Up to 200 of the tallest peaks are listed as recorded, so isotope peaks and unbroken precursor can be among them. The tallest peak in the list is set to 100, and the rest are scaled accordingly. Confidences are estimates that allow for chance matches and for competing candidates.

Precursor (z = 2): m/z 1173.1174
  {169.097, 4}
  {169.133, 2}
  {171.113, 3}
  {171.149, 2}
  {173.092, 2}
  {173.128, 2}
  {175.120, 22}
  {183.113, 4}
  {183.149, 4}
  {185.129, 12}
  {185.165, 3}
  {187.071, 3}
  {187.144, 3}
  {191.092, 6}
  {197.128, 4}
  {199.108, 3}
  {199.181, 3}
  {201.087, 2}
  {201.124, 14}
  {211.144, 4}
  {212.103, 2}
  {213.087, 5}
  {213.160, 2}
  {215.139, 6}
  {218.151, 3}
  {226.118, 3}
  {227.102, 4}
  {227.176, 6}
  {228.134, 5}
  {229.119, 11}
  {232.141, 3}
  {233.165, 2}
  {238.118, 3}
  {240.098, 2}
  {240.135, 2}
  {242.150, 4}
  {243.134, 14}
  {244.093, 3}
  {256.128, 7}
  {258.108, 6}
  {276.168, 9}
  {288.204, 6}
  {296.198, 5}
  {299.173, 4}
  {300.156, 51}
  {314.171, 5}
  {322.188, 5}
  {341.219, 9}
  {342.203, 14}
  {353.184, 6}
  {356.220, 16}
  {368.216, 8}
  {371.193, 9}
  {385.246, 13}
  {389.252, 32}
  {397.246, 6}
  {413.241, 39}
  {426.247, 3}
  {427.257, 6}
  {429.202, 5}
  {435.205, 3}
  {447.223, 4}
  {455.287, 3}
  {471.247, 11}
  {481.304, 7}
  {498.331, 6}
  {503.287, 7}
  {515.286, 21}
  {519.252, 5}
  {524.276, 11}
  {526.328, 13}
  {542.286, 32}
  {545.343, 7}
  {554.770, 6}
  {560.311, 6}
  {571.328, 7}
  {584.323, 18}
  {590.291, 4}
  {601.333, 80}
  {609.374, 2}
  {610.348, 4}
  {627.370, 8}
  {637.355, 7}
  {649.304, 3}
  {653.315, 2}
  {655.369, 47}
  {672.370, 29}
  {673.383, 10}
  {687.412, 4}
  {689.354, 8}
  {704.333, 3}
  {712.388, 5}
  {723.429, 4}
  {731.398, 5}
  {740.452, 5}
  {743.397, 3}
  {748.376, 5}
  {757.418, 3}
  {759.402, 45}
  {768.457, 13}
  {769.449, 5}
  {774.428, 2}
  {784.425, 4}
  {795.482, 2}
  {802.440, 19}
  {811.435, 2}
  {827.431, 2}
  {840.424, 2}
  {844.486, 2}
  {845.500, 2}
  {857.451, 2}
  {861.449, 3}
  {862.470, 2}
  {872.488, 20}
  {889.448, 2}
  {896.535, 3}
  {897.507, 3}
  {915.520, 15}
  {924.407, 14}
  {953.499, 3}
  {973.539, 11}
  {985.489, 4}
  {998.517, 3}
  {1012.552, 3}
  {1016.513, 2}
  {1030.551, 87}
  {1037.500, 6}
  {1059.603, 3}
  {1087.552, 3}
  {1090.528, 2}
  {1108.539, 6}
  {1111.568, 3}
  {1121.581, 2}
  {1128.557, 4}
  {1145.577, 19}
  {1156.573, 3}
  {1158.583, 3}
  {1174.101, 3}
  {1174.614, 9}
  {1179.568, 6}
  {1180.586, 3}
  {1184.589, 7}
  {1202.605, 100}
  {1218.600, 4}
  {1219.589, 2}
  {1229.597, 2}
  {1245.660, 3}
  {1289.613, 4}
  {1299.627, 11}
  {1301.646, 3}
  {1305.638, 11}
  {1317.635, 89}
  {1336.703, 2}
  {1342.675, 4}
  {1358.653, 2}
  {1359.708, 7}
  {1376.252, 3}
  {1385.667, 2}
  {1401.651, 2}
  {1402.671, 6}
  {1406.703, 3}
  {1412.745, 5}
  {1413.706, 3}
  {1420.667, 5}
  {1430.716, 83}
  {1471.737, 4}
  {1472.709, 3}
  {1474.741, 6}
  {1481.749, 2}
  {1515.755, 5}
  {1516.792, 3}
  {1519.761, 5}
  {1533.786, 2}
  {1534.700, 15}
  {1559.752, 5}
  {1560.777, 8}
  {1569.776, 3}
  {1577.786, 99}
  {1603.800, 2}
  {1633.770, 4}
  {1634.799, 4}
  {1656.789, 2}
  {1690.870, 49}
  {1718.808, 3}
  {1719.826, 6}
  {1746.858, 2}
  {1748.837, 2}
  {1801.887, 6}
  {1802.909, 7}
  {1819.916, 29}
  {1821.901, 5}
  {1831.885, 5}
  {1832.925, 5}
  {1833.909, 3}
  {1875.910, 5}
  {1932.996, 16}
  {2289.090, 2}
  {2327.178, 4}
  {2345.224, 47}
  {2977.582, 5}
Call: ALDILELFLDGDGTLSAPDITR
Match confidence: confident, 99%
PTMs: none
Chemical formula: C104H169N25O36
Calculated monoisotopic mass: 2344.2162 Da
Error: +1.7 ppm
Backbone bonds with an ion: 19 of 21
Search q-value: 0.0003
Source protein: Pectin degradation repressor protein KdgR (kdgR2, A0ABY3ZBB6)
Position in protein: 11-32
Organism: Streptomyces rimosus
Neutral mass: 2344.220 Da
Fragment annotation: 169.10: int AP, 173.13: int LS-CO, 175.12: y1, 183.11: int LS-H2O, 185.13: b2, 187.14: int TL-CO, 197.13: int TL-H2O, 199.18: int IL-CO, 201.12: int LS, 213.09: int PD, 215.14: int TL, 227.18: int IL, 229.12: int LD, 238.12: int SAP-H2O, 243.13: int LE, 256.13: int SAP, 276.17: y2, 300.16: b3, 342.20: int LDI, 356.22: int ILE, 385.25: a4, 389.25: y3, 413.24: b4, 455.29: int LDIL, 471.25: int DILE, 498.33: a5, 503.29: int LELF, 526.33: b5, 601.33: y5, 627.37: a6, 637.36: b6-H2O, 655.37: b6, 672.37: y6, 759.40: y7, 768.46: b7, 872.49: y8, 897.51: b8-H2O, 915.52: b8, 973.54: y9, 1012.55: y10-H2O, 1030.55: y10, 1128.56: y11-NH3, 1145.58: y11, 1184.59: y12-H2O, 1202.61: y12, 1299.63: y13-H2O, 1317.64: y13, 1430.72: y14, 1577.79: y15, 1690.87: y16, 1819.92: y17, 1933.00: y18, 2345.22: prec

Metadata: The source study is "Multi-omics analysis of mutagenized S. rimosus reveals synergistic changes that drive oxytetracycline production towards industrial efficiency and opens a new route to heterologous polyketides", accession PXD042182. The sample was obtained from Streptomyces rimosus subsp. rimosus. Conditions of this sample: material: cells. Enzyme used for proteolysis: trypsin. These spectra were measured on Q Exactive HF. Peaks come from MaxQuant's processed lists, in which most multiply charged fragments are given as 1+.